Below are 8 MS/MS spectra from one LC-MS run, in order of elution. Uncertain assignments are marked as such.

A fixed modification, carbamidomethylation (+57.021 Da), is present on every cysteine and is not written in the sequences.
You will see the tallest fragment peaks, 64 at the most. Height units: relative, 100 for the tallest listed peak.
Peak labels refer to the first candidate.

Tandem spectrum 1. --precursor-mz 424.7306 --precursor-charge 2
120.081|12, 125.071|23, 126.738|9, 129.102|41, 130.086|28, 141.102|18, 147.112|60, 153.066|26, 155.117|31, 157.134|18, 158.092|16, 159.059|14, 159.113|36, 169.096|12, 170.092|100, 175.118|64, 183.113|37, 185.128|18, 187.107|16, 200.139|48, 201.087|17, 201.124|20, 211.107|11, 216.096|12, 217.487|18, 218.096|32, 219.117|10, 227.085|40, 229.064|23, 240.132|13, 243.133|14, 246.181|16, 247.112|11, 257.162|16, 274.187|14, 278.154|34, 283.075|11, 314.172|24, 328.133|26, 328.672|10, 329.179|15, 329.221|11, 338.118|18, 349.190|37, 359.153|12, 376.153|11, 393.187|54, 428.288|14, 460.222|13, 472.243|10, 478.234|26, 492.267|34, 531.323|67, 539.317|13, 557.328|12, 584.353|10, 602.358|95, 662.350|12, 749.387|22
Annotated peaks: 147.112 -> y1 | 278.154 -> y2 | 349.190 -> y3 | 478.234 -> y4 | 662.350 -> y6 | 749.387 -> y7 | 187.107 -> b2 | 129.102 -> y1-H2O | 130.086 -> y1-NH3 | 460.222 -> y4-H2O | 169.096 -> b2-H2O | 240.132 -> b3-H2O | 159.113 -> a2 | 314.172 -> int. AIE
Proposed peptides:
1. VSAIEAMK (prob. 0.99)
Mods: none
Elemental formula: C36H65N9O12S
Bond coverage: 6 of 7
Measured neutral mass: 847.447 Da
Stretches of unproven order: A3-I4

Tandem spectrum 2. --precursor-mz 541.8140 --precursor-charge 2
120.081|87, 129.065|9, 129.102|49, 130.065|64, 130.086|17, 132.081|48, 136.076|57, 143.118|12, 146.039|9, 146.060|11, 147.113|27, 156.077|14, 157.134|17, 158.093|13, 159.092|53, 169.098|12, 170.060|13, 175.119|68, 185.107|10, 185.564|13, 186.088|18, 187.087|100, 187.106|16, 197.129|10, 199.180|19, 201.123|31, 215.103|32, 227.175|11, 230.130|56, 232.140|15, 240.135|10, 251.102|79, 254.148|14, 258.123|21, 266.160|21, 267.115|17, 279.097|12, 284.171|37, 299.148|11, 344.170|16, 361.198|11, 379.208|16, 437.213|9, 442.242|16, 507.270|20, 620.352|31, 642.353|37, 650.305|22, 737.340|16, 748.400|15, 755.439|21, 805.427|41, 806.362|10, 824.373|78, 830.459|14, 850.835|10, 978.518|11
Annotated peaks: 147.113 -> y1 | 284.171 -> y2 | 442.242 -> y4 | 642.353 -> y6 | 755.439 -> y7 | 215.103 -> b2 | 129.102 -> y1-H2O | 130.086 -> y1-NH3 | 266.160 -> y2-H2O | 187.106 -> a2
Proposed peptides:
1. VDLLSLSAHK (prob. 0.90)
Mods: none
Elemental formula: C48H83N13O15
Bond coverage: 6 of 9
Measured neutral mass: 1081.613 Da
Stretches of unproven order: V1-D2, S5-L6, S7-A8
Probable co-eluting peptide: DYGQIQFGR/2 at m/z 542.26, with 175.119 -> y1 | 232.140 -> y2 | 279.097 -> b2 | 379.208 -> y3 | 507.270 -> y4 | 620.352 -> y5 | 805.427 -> y7

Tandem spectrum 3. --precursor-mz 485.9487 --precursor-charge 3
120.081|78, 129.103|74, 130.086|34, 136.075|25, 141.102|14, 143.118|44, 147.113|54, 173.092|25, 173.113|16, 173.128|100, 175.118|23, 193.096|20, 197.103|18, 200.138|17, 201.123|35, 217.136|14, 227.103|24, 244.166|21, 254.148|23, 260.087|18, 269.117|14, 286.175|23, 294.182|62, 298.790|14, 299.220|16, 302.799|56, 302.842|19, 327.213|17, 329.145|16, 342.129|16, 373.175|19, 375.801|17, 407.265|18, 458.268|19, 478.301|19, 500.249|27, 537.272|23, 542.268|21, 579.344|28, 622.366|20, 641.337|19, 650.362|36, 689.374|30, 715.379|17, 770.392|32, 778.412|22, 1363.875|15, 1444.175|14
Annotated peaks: 147.113 -> y1 | 294.182 -> y2 | 407.265 -> y3 | 478.301 -> y4 | 579.344 -> y5 | 327.213 -> b3 | 650.362 -> b6 | 778.412 -> b7 | 129.103 -> y1-H2O | 130.086 -> y1-NH3 | 143.118 -> a2 | 299.220 -> a3 | 622.366 -> a6 | 286.175 -> int. TAL | 120.081 -> imm. F
Proposed peptides:
1. LGRPPEQVTALFK (prob. 0.99)
Mods: none
Elemental formula: C67H110N18O18
Bond coverage: 8 of 12
Measured neutral mass: 1454.824 Da
Stretches of unproven order: L1-R3, P4-E6

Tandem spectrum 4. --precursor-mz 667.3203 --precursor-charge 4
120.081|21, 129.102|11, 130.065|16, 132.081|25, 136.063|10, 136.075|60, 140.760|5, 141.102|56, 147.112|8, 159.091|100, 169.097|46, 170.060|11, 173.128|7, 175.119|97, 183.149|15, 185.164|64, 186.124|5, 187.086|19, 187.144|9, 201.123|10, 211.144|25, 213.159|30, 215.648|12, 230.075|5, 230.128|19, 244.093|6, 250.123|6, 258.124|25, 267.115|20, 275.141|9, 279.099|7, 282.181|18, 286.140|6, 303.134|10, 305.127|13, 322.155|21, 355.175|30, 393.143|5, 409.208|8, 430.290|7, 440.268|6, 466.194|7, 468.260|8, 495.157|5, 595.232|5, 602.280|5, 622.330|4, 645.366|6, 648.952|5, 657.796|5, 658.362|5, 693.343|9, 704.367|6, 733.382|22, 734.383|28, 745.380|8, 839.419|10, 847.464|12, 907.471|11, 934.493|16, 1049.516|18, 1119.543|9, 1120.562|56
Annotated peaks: 175.119 -> y1 | 430.290 -> y3 | 215.648 -> y3²⁺ | 230.128 -> y5³⁺ | 409.208 -> y6²⁺ | 839.419 -> y14²⁺ | 211.144 -> b2 | 282.181 -> b3 | 468.260 -> b4 | 745.380 -> y12-NH3²⁺ | 183.149 -> a2 | 440.268 -> a4 | 355.175 -> int. PAW | 393.143 -> int. YDN | 136.075 -> imm. Y | 159.091 -> imm. W
Proposed peptides:
1. IPAWYDNEGNVYVGRDEEEVRR (prob. 0.90)
Mods: none
Elemental formula: C116H172N34O39
Bond coverage: 8 of 21
Measured neutral mass: 2665.252 Da
Stretches of unproven order: I1-P2, Y5-E8, G9-D16, V20-R21

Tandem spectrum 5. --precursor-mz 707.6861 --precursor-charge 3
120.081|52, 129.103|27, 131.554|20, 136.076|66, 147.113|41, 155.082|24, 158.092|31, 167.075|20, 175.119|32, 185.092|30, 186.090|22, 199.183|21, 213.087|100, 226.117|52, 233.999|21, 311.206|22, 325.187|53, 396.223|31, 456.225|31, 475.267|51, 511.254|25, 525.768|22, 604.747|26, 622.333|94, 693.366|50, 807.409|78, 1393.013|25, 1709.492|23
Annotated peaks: 175.119 -> y1 | 475.267 -> y5 | 622.333 -> y6 | 693.366 -> y7 | 807.409 -> y8 | 456.225 -> b4 | 158.092 -> y1-NH3 | 185.092 -> int. PD-CO | 213.087 -> int. PD | 226.117 -> int. PQ | 325.187 -> int. PQV | 396.223 -> int. PQVA | 511.254 -> int. PDINA | 120.081 -> imm. F | 136.076 -> imm. Y
Proposed peptides:
1. MPQVAIYDAPDINAFATGAR (prob. 0.90)
Mods: none
Elemental formula: C94H145N25O29S
Bond coverage: 6 of 19
Measured neutral mass: 2120.036 Da
Stretches of unproven order: M1-V4, A5-I12, A16-A19

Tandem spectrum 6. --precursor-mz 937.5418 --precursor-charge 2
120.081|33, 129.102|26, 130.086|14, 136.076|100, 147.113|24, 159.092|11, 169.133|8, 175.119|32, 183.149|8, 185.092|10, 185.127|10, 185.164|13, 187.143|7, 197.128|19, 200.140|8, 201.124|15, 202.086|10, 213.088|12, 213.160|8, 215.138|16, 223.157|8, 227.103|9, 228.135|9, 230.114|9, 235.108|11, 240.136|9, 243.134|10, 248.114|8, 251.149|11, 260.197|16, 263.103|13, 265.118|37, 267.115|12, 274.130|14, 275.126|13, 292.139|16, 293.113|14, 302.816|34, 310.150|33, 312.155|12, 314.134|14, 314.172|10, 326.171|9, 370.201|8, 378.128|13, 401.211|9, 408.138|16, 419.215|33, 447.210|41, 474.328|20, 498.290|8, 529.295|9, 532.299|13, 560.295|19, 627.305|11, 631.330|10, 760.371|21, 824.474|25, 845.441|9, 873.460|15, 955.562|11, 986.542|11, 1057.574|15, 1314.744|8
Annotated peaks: 147.113 -> y1 | 260.197 -> y2 | 474.328 -> y4 | 310.150 -> b3 | 447.210 -> b4 | 560.295 -> b5 | 631.330 -> b6 | 760.371 -> b7 | 873.460 -> b8 | 986.542 -> b9 | 1057.574 -> b10 | 529.295 -> b10²⁺ | 129.102 -> y1-H2O | 130.086 -> y1-NH3 | 292.139 -> b3-H2O | 419.215 -> a4 | 532.299 -> a5 | 314.172 -> int. IAE
Proposed peptides:
1. ATHHIAEIIALTETLIK (prob. 0.99)
Mods: none
Elemental formula: C85H144N22O25
Bond coverage: 11 of 16
Measured neutral mass: 1873.069 Da
Stretches of unproven order: A1-H3, L11-E13, T14-L15

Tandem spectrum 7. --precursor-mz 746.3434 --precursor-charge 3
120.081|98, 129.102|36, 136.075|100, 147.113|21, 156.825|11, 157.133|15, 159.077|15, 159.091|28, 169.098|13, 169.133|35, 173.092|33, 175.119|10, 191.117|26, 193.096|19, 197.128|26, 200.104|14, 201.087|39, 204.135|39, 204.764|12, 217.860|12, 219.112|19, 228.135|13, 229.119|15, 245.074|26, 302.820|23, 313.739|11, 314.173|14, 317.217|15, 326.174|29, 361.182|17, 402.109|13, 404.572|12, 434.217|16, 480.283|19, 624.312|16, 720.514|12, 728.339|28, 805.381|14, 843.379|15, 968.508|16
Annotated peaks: 147.113 -> y1 | 204.135 -> y2 | 317.217 -> y3 | 480.283 -> y4 | 968.508 -> y8 | 201.087 -> b2 | 314.173 -> b3 | 129.102 -> y1-H2O | 173.092 -> a2 | 326.174 -> int. PVE | 136.075 -> imm. Y
Proposed peptides:
1. AEIDEMMAGYASPVEYYIGK (prob. 0.90)
Mods: none
Elemental formula: C100H149N21O33S2
Bond coverage: 7 of 19
Measured neutral mass: 2236.008 Da
Stretches of unproven order: A1-E2, D4-S12, P13-Y16

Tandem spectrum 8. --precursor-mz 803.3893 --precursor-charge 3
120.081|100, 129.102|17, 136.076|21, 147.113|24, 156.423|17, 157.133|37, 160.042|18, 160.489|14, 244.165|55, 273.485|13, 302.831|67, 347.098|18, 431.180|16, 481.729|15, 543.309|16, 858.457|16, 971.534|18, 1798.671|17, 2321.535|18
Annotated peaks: 147.113 -> y1 | 244.165 -> y2 | 543.309 -> y5 | 858.457 -> y8 | 971.534 -> y9 | 129.102 -> y1-H2O | 157.133 -> a2 | 120.081 -> imm. F
Proposed peptides:
1. AITEEAETCADFVLDSLADLPK (prob. 0.60)
Measured neutral mass: 2407.146 Da

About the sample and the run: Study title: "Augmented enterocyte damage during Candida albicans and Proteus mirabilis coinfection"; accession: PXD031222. Species listed for the study: Candida albicans and Proteus mirabilis HI4320. Experimental condition: strain: HI4320; medium: KBM cell culture medium; treatment: none (unconditioned medium); time: 5 h. The digesting enzyme was trypsin. For these measurements the instrument was Q Exactive HF.